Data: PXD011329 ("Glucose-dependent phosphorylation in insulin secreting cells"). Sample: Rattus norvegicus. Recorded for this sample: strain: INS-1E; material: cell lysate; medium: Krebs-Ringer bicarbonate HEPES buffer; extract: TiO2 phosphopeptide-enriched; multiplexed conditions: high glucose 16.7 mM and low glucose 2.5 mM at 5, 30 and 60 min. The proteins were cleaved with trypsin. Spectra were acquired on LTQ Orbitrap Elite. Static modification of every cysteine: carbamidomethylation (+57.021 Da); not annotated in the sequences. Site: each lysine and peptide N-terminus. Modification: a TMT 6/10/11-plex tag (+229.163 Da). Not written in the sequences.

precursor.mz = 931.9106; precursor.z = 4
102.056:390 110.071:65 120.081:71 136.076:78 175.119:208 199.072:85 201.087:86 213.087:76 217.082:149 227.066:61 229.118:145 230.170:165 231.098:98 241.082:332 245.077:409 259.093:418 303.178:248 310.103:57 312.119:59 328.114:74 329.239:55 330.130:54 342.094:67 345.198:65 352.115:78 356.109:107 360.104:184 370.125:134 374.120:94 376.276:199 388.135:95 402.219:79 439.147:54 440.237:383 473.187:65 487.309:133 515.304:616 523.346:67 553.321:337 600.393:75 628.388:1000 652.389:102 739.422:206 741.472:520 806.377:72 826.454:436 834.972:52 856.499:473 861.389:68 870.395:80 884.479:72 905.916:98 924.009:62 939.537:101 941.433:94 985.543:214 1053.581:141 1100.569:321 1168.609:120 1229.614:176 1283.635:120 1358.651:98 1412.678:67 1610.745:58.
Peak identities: {"628.39": "b4", "515.30": "b3", "741.47": "b5", "856.50": "b6", "826.45": "y7", "259.09": "EE internal", "245.08": "DE internal", "102.06": "immonium E", "440.24": "y3", "553.32": "y4", "241.08": "EE-H2O internal", "1100.57": "b8", "303.18": "y2", "985.54": "b7", "175.12": "y1", "739.42": "y6", "360.10": "DED internal", "1229.61": "b9", "230.17": "whole tag", "217.08": "DE-CO internal", "229.12": "LD internal", "1053.58": "y9", "370.13": "EEE-H2O internal", "487.31": "a3", "1283.64": "y11", "1168.61": "y10", "356.11": "EDE-H2O internal", "652.39": "y5", "939.54": "y8", "905.92": "y16-H3PO4^2+", "1358.65": "b10", "231.10": "EE-CO internal", "388.14": "EEE internal", "374.12": "EDE internal", "941.43": "y17-H3PO4^2+", "201.09": "EA internal", "870.40": "y15-H3PO4^2+", "402.22": "b2", "600.39": "a4", "342.09": "DED-H2O internal", "1412.68": "y12", "345.20": "b1", "473.19": "LDED internal", "110.07": "immonium H", "227.07": "DE-H2O internal", "312.12": "EEA-H2O internal", "1610.75": "y14-H3PO4", "330.13": "EEA internal"}
Suggested sequence: DGLLLDEDEEEEEAAES[+79.9663]EEDDNLSSVLHQR [high, 99%]
PTMs: phosphorylation on S17 | Error: +3.6 ppm | Matched intensity: 89% | Bond coverage: 22 of 29 | Observed mass: 3723.613 Da | Residues the ladder does not order: E11-E18